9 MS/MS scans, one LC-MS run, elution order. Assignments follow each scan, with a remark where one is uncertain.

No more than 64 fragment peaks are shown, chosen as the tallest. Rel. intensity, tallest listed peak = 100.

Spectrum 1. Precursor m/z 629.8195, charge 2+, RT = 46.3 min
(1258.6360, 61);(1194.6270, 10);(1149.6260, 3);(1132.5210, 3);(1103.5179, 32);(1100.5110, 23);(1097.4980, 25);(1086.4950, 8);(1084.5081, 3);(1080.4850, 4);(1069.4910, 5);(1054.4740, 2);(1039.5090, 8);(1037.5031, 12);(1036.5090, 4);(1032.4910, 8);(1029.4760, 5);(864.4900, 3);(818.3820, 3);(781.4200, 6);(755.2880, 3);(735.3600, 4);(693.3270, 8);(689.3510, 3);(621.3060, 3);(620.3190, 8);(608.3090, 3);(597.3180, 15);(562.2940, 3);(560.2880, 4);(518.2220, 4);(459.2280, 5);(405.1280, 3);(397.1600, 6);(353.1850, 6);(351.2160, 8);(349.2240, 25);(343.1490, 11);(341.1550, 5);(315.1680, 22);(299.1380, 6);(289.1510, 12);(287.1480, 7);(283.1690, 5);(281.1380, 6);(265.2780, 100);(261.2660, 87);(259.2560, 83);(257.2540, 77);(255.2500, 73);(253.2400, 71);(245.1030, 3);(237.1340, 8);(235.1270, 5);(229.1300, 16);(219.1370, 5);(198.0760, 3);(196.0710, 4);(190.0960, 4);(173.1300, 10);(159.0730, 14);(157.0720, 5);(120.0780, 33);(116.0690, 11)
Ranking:
1) [+304.2071]-NFSAGTSDR 90%
PTMs: a TMTpro tag on the N-terminus
Backbone bonds with an ion: 3 of 8
Residues the ladder does not order: N1-F2, S3-G5, T6-D8
Peak identities: 120.0780 imm F; 518.2220 y5-NH3; 621.3060 parent-NH3++; 693.3270 y7; 781.4200 b5; 1084.5081 b8; 1258.6360 parent

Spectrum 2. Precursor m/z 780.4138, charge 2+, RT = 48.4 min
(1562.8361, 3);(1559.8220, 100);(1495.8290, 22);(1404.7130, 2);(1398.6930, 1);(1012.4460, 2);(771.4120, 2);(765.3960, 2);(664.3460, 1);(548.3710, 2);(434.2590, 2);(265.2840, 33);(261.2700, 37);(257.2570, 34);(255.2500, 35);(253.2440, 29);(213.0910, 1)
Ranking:
1) [+304.2071]-ETETSC[+57.0215]PK[+304.2071] 90%
PTMs: a TMTpro tag on the N-terminus, carbamidomethylation on C6 and a TMTpro tag on K8
Backbone bonds with an ion: 4 of 7
Residues the ladder does not order: T2-E3, S5-C6, P7-K8
Peak identities: 434.2590 b1; 548.3710 y2; 664.3460 b3; 765.3960 b4; 771.4120 parent-H2O++; 1012.4460 b6; 1559.8220 parent

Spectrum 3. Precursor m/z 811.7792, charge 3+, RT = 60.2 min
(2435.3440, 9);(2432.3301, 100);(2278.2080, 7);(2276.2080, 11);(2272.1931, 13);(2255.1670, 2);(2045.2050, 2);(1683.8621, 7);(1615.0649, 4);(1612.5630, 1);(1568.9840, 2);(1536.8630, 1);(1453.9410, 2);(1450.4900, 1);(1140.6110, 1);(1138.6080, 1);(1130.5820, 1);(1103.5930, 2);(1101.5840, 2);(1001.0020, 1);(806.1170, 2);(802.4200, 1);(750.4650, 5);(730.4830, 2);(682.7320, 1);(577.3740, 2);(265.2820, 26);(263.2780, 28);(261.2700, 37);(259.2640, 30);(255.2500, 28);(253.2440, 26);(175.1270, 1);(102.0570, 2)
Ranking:
1) [+42.0106]-SEESNDDK[+304.2071]K[+304.2071]PTTK[+304.2071] 60%
Peak identities: 750.4650 y4; 806.1170 parent-NH3+++; 1615.0649 y6; 1683.8621 b9

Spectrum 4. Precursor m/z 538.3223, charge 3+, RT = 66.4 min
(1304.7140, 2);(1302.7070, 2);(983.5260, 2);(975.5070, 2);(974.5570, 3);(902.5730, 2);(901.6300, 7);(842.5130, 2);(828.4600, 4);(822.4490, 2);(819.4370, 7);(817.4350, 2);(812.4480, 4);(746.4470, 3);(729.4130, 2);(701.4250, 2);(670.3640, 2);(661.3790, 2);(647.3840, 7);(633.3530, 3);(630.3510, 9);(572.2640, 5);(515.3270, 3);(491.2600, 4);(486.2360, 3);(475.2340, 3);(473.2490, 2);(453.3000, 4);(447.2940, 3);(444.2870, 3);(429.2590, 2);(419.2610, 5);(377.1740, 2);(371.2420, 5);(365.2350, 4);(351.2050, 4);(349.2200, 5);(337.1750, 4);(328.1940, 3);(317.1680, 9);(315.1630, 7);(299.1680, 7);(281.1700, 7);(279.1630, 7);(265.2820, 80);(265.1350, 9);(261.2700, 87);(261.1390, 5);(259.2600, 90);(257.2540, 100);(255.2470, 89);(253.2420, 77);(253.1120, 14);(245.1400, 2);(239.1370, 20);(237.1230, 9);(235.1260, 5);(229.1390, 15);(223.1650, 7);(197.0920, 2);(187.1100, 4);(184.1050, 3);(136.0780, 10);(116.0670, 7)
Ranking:
1) [+304.2071]-RADVLDSTK[+304.2071] 90%
PTMs: a TMTpro tag on the N-terminus and a TMTpro tag on K9
Backbone bonds with an ion: 3 of 8
Residues the ladder does not order: R1-D3, L5-D6, S7-K9
Peak identities: 515.3270 b2-NH3; 630.3510 b3-NH3; 647.3840 b3; 729.4130 b4-NH3; 746.4470 b4; 842.5130 b5-NH3; 974.5570 b6

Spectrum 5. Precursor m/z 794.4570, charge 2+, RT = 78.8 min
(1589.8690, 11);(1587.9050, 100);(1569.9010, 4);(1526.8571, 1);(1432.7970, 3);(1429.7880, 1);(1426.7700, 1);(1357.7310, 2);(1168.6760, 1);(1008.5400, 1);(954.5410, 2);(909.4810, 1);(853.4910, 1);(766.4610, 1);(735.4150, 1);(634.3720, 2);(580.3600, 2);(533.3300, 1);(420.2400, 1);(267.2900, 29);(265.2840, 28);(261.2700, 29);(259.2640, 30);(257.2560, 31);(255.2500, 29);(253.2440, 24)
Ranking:
1) [+304.2071]-DLTTSSVEK[+304.2071] 90%
PTMs: a TMTpro tag on the N-terminus and a TMTpro tag on K9
Backbone bonds with an ion: 7 of 8
Residues the ladder does not order: E8-K9
Peak identities: 420.2400 b1; 533.3300 b2; 580.3600 y2; 634.3720 b3; 735.4150 b4; 766.4610 y4; 853.4910 y5; 909.4810 b6; 954.5410 y6; 1008.5400 b7; 1168.6760 y8; 1587.9050 parent

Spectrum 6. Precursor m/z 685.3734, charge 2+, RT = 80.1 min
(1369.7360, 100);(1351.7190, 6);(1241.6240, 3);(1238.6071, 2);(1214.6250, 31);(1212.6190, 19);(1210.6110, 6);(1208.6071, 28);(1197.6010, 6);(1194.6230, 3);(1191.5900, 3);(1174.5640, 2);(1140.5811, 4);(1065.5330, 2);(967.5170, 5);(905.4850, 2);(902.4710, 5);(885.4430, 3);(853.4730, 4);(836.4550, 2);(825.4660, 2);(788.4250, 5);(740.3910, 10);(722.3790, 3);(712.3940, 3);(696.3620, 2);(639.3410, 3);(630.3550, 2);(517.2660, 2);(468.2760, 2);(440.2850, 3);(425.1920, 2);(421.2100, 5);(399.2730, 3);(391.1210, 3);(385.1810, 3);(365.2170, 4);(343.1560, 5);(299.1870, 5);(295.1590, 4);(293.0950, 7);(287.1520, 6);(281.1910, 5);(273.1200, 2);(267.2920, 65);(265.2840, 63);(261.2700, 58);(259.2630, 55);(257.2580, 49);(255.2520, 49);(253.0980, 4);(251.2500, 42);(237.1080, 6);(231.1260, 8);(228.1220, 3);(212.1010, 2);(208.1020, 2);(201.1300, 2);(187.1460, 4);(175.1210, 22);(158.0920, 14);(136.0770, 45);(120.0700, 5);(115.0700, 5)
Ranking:
1) [+304.2071]-YNGTLNLDR 99%
PTMs: a TMTpro tag on the N-terminus
Backbone bonds with an ion: 7 of 8
Residues the ladder does not order: L7-D8
Peak identities: 136.0770 imm Y; 158.0920 y1-NH3; 175.1210 y1; 273.1200 y2-NH3; 440.2850 a1; 468.2760 b1; 517.2660 y4; 630.3550 y5; 639.3410 b3; 712.3940 a4; 722.3790 b4-H2O; 740.3910 b4; 788.4250 y7; 836.4550 b5-NH3; 853.4730 b5; 885.4430 y8-NH3; 902.4710 y8; 967.5170 b6; 1369.7360 parent

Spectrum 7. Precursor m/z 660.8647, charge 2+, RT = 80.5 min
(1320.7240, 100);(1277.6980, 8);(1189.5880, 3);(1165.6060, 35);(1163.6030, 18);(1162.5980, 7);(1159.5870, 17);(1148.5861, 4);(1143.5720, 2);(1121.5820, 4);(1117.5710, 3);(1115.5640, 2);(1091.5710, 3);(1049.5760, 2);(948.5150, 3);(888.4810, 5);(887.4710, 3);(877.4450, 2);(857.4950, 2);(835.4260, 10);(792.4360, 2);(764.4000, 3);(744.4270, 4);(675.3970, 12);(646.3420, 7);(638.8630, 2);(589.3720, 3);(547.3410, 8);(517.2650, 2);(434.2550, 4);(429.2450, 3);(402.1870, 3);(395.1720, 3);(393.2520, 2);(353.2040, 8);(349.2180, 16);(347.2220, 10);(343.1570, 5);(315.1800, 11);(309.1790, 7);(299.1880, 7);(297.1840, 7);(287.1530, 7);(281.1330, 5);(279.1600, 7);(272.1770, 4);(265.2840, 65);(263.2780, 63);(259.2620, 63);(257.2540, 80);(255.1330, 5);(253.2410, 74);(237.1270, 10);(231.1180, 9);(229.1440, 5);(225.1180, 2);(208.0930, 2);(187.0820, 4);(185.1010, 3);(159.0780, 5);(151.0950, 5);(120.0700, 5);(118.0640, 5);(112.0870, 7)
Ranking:
1) [+304.2071]-ELQC[+57.0215]LTPR 90%
PTMs: a TMTpro tag on the N-terminus and carbamidomethylation on C4
Backbone bonds with an ion: 6 of 7
Residues the ladder does not order: P7-R8
Peak identities: 112.0870 imm R-NH3; 272.1770 y2; 434.2550 b1; 547.3410 b2; 646.3420 y5; 675.3970 b3; 835.4260 b4; 887.4710 y7; 948.5150 b5; 1049.5760 b6; 1320.7240 parent

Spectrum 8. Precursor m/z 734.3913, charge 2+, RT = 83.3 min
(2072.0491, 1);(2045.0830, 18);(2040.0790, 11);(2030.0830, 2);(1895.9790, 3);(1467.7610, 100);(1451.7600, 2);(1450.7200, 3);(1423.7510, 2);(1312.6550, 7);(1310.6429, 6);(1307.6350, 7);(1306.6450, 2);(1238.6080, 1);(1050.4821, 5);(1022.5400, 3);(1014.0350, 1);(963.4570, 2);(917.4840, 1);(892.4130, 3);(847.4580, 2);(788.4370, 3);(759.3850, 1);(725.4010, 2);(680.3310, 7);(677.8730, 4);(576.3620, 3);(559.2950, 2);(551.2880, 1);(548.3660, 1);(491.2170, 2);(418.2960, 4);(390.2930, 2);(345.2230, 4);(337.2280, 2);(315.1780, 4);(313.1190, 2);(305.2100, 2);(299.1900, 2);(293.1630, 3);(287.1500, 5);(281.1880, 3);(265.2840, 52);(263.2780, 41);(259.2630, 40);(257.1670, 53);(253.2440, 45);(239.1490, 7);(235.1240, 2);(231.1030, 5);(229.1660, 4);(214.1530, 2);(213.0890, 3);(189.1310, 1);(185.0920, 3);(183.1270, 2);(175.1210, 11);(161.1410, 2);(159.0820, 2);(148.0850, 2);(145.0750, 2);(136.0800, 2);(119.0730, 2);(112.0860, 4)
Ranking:
1) [+304.2071]-ISAPDEQFTR 90%
PTMs: a TMTpro tag on the N-terminus
Backbone bonds with an ion: 6 of 9
Residues the ladder does not order: P4-D5, Q7-T9
Peak identities: 112.0860 imm R-NH3; 175.1210 y1; 305.2100 cleaved tag; 418.2960 b1; 548.3660 a3; 551.2880 y4; 576.3620 b3; 680.3310 y5; 788.4370 b5; 892.4130 y7; 917.4840 b6; 963.4570 y8; 1050.4821 y9; 1467.7610 parent

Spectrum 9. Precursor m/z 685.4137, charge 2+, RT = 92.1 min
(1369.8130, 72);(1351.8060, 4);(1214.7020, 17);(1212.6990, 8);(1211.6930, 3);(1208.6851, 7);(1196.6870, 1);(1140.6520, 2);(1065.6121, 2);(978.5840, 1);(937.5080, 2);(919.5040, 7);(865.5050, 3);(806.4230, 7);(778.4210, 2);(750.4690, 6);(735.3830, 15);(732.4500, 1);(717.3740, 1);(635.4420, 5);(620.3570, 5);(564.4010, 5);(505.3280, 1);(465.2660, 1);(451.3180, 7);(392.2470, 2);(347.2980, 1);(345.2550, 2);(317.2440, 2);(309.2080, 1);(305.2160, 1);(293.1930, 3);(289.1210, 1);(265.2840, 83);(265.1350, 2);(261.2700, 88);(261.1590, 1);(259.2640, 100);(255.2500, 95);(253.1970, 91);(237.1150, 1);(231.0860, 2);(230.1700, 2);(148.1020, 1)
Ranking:
1) [+304.2071]-SLDDALK[+304.2071] 90%
PTMs: a TMTpro tag on the N-terminus and a TMTpro tag on K7
Backbone bonds with an ion: 6 of 6
Residues the ladder does not order: none
Peak identities: 305.2160 cleaved tag; 392.2470 b1; 451.3180 y1; 505.3280 b2; 564.4010 y2; 620.3570 b3; 635.4420 y3; 717.3740 b4-H2O; 732.4500 y4-H2O; 735.3830 b4; 750.4690 y4; 806.4230 b5; 865.5050 y5; 919.5040 b6; 978.5840 y6; 1369.8130 parent

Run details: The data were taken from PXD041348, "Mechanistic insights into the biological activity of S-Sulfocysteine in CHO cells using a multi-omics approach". This sample is of Cricetulus griseus origin. Sample details: run type: fraction series; strain: CHO-K1 GS; material: cells; extract: tryptic peptides, high pH reversed-phase fraction; fraction: fraction 2. Digestion of the proteins employed trypsin. The spectra were recorded on timsTOF Pro.